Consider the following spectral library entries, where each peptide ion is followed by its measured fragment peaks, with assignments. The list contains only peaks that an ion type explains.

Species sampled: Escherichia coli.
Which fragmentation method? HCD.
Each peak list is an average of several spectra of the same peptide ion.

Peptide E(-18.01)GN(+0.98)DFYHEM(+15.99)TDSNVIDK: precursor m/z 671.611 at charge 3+
141.066 281 (a2); 147.113 639 (y1); 169.061 589 (b2); 185.056 162 (DS-18 internal);
202.083 148 (SN internal); 203.066 187 (DS internal); 217.082 134 (TD internal); 231.061 242 (N(+0.98)D internal);
262.139 999 (y2); 267.108 225 (HE internal); 284.087 258 (b3); 301.128 402 (YH internal);
375.224 603 (y3); 381.104 256 (b4-18); 399.114 766 (b4); 416.176 117 (DSNV internal);
430.172 229 (YHE internal); 448.197 151 (FYH internal); 474.292 192 (y4); 546.185 100 (b5);
577.241 141 (FYHE internal); 588.334 116 (y5); 675.368 414 (y6); 790.394 521 (y7);
846.305 192 (b7); 891.440 383 (y8); 975.345 562 (b8)
Certainty: 0.98

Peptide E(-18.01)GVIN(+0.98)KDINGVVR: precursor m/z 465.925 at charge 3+
175.119 999 (y1); 240.135 397 (a3); 274.187 696 (y2); 430.277 789 (y4);
450.766 226 (y8^2); 499.768 290 (y9-17^2); 508.280 559 (y9^2); 527.294 267 (y5-17);
544.320 862 (y5); 564.825 223 (y10^2); 739.362 751 (b7); 772.425 409 (y7)
Certainty: 0.99